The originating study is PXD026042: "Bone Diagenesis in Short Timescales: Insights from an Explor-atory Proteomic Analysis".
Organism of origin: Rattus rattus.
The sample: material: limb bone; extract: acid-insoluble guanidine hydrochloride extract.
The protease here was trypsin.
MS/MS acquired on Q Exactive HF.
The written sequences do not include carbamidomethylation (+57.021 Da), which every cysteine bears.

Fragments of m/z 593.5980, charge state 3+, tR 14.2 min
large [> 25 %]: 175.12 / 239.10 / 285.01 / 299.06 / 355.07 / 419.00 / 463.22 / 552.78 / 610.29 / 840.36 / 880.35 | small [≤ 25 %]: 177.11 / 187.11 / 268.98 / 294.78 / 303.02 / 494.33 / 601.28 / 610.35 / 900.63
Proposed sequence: VSEEDDRGELADSNSR
Est. probability: 90%
Mods: none
Chemical formula: C68H111N23O33
Error: +0.4 ppm
Matched intensity: 43%
Source protein: Dentin matrix acidic phosphoprotein 1 (Dmp1, P98193)
Peak labels:
175.12  y1
187.11  b2
463.22  y4
552.78  y10²⁺
601.28  b11²⁺
610.29  y11²⁺
840.36  y15²⁺